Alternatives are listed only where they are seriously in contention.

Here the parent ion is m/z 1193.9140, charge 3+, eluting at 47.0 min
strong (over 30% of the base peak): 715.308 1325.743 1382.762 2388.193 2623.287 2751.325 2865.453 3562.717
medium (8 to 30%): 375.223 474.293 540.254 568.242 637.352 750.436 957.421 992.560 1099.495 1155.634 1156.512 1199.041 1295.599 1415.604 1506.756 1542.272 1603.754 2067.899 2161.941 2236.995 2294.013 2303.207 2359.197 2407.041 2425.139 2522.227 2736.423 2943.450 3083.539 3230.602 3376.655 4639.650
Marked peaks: y(3) 375.22, y(4) 474.29, b(5) 568.24, y(5) 637.35, b(6) 715.31, y(6) 750.44, b(8) 957.42, y(8) 992.56, b(20) 2+ 1099.50, y(9) 1155.63, b(22) 2+ 1156.51, y(11) 1325.74, y(12) 1382.76, y(27) 2+ 1506.76, y(28) 2+ 1542.27, b(21)-H2O 2237.00, b(22)-H2O 2294.01, y(22) 2359.20, b(23) 2425.14, y(23) 2522.23, y(24) 2623.29, y(26) 2865.45, y(28) 3083.54, y(29) 3230.60, y(30)-NH3 3376.66
Peptide: GEYFAFLETYGTHYSSSGSLGGLYELIYVLDK (99%)
Theoretical neutral mass: 3578.7133 Da; Error: +1.9 ppm; Intensity explained: 65%; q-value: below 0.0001; Source protein: Complement component C9 (C9, P02748); Measured neutral mass: 3578.720 Da

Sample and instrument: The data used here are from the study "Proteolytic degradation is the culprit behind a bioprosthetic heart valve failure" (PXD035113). This one is from Homo sapiens. Peptides were generated by digestion with trypsin. The measurements were made on maXis.